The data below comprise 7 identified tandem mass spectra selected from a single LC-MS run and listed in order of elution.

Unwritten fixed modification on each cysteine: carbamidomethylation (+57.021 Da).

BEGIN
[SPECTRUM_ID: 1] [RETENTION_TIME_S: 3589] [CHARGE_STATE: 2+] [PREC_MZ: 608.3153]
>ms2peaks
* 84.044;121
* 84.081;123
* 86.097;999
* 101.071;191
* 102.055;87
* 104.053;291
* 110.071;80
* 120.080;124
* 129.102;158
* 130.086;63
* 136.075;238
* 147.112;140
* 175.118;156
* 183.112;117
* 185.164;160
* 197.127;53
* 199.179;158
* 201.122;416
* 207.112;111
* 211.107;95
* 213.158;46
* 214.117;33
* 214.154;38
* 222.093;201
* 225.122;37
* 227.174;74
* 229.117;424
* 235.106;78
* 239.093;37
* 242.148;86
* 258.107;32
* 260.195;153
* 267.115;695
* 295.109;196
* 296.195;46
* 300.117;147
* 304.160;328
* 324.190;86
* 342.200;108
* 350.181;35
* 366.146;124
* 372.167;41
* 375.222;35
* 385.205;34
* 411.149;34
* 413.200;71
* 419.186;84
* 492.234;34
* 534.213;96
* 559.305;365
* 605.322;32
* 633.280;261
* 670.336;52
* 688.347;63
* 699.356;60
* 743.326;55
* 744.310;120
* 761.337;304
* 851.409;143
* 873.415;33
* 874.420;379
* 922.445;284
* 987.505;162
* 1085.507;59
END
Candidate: EVILQVDDER (prob. 99%)
Order not fixed by the main ion series: E1-V2
Matched peaks: y1 at 175.118; y2 at 304.160; y3 at 419.186; y4 at 534.213; y5 at 633.280; y6 at 761.337; y7 at 874.420; y8 at 987.505; b2 at 229.117; b3 at 342.200; y6-H2O at 743.326; y6-NH3 at 744.310; y6-H2O++ at 372.167; b2-H2O at 211.107; b3-H2O at 324.190; a1 at 102.055; a2 at 201.122; internal VI-CO at 185.164; internal IL-CO at 199.179; internal VI at 213.158; internal LQ-CO at 214.154; internal IL at 227.174; internal LQ at 242.148; immonium E-H2O at 84.044; immonium L/I at 86.097; immonium Q at 101.071

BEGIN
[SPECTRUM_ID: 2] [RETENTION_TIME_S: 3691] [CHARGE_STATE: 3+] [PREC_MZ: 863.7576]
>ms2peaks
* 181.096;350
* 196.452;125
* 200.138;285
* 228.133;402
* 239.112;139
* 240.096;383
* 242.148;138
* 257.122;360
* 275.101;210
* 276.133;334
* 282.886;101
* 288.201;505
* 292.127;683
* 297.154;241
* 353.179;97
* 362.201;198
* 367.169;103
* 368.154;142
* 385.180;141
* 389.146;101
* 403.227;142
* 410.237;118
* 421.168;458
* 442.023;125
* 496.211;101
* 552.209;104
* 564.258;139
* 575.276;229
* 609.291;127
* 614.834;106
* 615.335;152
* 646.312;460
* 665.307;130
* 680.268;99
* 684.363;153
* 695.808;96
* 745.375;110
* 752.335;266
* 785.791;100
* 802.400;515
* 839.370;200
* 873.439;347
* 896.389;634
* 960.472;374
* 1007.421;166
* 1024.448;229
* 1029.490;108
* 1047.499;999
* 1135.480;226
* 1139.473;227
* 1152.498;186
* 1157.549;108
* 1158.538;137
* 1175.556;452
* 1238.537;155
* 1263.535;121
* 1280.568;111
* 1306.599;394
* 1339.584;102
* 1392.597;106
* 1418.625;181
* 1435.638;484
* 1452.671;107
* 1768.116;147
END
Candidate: NLSLQQLQQQQQQQGSSTSDSQK (prob. 99%)
Order not fixed by the main ion series: N1-L2, S3-Q6, L7-Q11, S19-D20, S21-K23
Matched peaks: y3 at 362.201; y5 at 564.258; y6 at 665.307; y7 at 752.335; y8 at 839.370; y9 at 896.389; y10 at 1024.448; y11 at 1152.498; y12 at 1280.568; b2 at 228.133; b6 at 684.363; y10-NH3 at 1007.421; y11-NH3 at 1135.480; y12-NH3 at 1263.535; y13-H2O++ at 695.808; b3-H2O at 297.154; b4-H2O at 410.237; a2 at 200.138; internal QQQ at 385.180
Likely also present: YQEMQSSAGVAGDDLR [z=2] - y2 at 288.201; b2 at 292.127; y3 at 403.227; b3 at 421.168; b4 at 552.209; y5 at 575.276; y6 at 646.312; b5 at 680.268; y7 at 745.375; y8 at 802.400; y9 at 873.439; y10 at 960.472; y11 at 1047.499; y12 at 1175.556; y13 at 1306.599; y14 at 1435.638

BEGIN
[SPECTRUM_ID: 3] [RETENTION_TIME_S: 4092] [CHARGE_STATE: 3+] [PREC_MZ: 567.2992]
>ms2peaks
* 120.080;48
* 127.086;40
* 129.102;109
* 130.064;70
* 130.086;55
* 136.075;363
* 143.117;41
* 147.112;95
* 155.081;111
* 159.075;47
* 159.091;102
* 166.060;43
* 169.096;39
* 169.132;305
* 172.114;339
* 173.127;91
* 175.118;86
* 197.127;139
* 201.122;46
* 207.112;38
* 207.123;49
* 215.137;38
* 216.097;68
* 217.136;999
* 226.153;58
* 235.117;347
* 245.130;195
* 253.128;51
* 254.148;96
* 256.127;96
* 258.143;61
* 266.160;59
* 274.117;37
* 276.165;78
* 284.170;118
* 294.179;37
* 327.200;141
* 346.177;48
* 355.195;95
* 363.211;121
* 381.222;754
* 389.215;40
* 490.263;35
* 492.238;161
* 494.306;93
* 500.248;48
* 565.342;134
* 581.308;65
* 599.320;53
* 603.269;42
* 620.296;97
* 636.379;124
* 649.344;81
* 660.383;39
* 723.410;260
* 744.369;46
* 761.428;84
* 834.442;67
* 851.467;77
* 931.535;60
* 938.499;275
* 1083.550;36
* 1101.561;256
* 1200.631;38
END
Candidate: MLTGPVYSQSAALPHK (prob. 99%)
Order not fixed by the main ion series: M1-L2
Matched peaks: y1 at 147.112; y2 at 284.170; y3 at 381.222; y4 at 494.306; y5 at 565.342; y6 at 636.379; y7 at 723.410; y8 at 851.467; y9 at 938.499; y10 at 1101.561; y11 at 1200.631; y12++ at 649.344; b2 at 245.130; b3 at 346.177; b5 at 500.248; b6 at 599.320; y1-H2O at 129.102; y1-NH3 at 130.086; y2-H2O at 266.160; y3-H2O at 363.211; y8-NH3 at 834.442; y10-H2O at 1083.550; b6-H2O at 581.308; b7-H2O at 744.369; a2 at 217.136; internal GP-CO at 127.086; internal GP at 155.081; internal TG at 159.075; internal PV-CO at 169.132; internal PV at 197.127; internal PH-CO at 207.123; internal LT at 215.137; internal SQ at 216.097; internal PH at 235.117; internal GPV at 254.148; internal TGP at 256.127; internal TGPV at 355.195; immonium Y at 136.075

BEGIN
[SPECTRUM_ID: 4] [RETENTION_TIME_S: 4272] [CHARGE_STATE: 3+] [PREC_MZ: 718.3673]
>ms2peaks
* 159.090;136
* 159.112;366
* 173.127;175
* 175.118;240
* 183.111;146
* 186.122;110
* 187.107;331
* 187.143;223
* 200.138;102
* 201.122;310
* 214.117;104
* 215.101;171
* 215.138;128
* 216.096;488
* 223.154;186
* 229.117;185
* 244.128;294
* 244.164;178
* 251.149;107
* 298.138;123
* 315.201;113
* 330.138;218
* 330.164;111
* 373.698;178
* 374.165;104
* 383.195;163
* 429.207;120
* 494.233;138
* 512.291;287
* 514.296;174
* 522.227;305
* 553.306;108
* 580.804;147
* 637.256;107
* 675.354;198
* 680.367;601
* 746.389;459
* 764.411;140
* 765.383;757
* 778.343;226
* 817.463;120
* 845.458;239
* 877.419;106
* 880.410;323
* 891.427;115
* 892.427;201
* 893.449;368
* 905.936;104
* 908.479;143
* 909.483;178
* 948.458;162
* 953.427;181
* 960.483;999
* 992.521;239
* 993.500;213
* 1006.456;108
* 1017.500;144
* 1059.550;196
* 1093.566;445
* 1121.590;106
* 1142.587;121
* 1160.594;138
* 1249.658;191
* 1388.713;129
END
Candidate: RVQQYAVDVTLDPDTAHPK (prob. 90%)
Order not fixed by the main ion series: R1-Q4, P13-D14, T15-H17, P18-K19
Matched peaks: y2 at 244.164; y5 at 553.306; y7 at 765.383; y7++ at 383.195; y8 at 880.410; y9 at 993.500; b4 at 512.291; b5 at 675.354; b6 at 746.389; b6++ at 373.698; b7 at 845.458; b8 at 960.483; b9 at 1059.550; b10 at 1160.594; b10++ at 580.804; b12 at 1388.713; b10-H2O at 1142.587; a7 at 817.463; internal TLD at 330.164; internal PDTAH at 522.227

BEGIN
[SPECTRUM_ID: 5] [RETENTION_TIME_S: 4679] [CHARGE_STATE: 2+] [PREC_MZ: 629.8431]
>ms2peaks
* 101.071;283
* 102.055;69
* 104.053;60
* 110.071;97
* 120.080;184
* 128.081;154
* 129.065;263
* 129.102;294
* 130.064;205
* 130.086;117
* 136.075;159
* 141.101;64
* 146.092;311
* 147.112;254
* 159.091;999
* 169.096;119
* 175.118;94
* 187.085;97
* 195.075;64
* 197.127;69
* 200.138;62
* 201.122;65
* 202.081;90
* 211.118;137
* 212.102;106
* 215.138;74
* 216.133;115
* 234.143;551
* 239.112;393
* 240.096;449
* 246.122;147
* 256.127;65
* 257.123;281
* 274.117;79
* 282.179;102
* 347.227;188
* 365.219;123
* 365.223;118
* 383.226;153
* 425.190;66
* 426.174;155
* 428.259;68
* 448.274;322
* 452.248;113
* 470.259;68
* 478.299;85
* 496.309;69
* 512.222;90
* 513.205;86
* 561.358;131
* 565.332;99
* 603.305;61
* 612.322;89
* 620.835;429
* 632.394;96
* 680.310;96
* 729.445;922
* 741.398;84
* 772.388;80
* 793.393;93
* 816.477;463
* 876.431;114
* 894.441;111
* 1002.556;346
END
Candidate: QQWSPALTISK (prob. 99%)
Order not fixed by the main ion series: none
Matched peaks: y1 at 147.112; y2 at 234.143; y3 at 347.227; y4 at 448.274; y5 at 561.358; y6 at 632.394; y7 at 729.445; y7++ at 365.223; y8 at 816.477; y9 at 1002.556; b2 at 257.123; y1-H2O at 129.102; y1-NH3 at 130.086; y2-H2O at 216.133; b2-H2O at 239.112; b2-NH3 at 240.096; b3-H2O at 425.190; b3-NH3 at 426.174; b4-H2O at 512.222; b4-NH3 at 513.205; b6-H2O at 680.310; b7-H2O at 793.393; b8-H2O at 894.441; a1 at 101.071; prec-H2O++ at 620.835; internal PA-CO at 141.101; internal PA at 169.096; internal LT-H2O at 197.127; internal IS at 201.122; internal LT at 215.138; internal WS-CO at 246.122; internal SPA at 256.127; internal WS at 274.117; internal PAL at 282.179; internal PALT at 383.226; internal PALTI at 496.309; immonium W at 159.091

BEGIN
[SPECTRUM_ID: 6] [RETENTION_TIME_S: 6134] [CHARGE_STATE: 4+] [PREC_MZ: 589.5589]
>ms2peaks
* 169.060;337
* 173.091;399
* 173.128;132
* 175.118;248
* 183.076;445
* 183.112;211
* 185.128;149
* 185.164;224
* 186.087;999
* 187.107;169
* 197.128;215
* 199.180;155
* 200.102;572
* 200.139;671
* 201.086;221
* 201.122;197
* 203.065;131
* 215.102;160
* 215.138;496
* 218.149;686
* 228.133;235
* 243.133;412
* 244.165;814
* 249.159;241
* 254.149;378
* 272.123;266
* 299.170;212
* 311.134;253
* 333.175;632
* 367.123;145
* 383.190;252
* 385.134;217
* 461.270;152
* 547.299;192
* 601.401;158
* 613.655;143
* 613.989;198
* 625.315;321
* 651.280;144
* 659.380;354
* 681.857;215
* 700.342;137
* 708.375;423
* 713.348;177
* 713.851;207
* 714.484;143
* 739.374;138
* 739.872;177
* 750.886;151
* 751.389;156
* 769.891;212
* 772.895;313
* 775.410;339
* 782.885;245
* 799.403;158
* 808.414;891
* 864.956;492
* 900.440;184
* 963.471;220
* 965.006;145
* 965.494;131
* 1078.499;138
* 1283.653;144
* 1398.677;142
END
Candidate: ANLEAQIAEAEERGELAVKDAK (prob. 90%)
Order not fixed by the main ion series: A1-N2, E4-Q6, A10-R13, G14-V18, A21-K22
Matched peaks: y2 at 218.149; y3 at 333.175; y4 at 461.270; y13++ at 708.375; y14++ at 772.895; y15++ at 808.414; y16++ at 864.956; b2 at 186.087; b3 at 299.170; b13++ at 713.348; y2-H2O at 200.139; y2-NH3 at 201.122; y15-H2O++ at 799.403; b2-NH3 at 169.060; internal AEA at 272.123; b13++ isotope at 713.851

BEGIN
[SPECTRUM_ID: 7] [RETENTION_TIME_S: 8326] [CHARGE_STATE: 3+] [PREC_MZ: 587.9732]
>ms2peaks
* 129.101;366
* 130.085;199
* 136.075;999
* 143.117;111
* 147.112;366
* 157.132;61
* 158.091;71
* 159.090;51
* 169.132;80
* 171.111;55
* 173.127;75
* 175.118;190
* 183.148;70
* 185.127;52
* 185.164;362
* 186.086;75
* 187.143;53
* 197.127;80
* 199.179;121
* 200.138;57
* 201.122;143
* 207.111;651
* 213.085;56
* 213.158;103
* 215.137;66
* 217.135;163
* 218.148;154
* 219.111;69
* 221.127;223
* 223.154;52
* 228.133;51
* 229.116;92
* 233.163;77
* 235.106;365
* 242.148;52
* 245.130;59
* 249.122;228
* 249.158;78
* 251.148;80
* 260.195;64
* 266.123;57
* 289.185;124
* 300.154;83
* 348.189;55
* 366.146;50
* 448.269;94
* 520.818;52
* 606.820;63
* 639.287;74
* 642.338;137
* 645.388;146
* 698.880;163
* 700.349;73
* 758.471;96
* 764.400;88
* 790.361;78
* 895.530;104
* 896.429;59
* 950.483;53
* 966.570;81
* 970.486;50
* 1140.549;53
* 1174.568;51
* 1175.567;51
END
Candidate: AYMLADMAHISGLVAAK (prob. 99%)
Order not fixed by the main ion series: A1-Y2, D6-M7, S11-V14
Matched peaks: y1 at 147.112; y2 at 218.148; y3 at 289.185; y7 at 645.388; y8 at 758.471; y9 at 895.530; y9++ at 448.269; y10 at 966.570; y12++ at 606.820; y13++ at 642.338; y14++ at 698.880; y15++ at 764.400; b2 at 235.106; b3 at 366.146; y1-H2O at 129.101; y1-NH3 at 130.085; y2-H2O at 200.138; y2-NH3 at 201.122; a2 at 207.111; internal GL-CO at 143.117; internal LA-CO at 157.132; internal GL at 171.111; internal LA at 185.127; internal LV-CO at 185.164; internal LV at 213.158; internal ML-CO at 217.135; internal HI-CO at 223.154; internal VAA at 242.148; internal ML at 245.130; internal HI at 251.148; internal LAD at 300.154; immonium Y at 136.075

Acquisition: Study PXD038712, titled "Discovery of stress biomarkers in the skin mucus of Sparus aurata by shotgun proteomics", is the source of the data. Sample source (organism): Sparus aurata. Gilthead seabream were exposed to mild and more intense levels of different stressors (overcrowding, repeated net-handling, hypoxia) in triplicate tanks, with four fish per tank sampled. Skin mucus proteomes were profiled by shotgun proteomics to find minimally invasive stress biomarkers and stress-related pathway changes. Protein digestion was performed with trypsin. The instrument used was Q Exactive.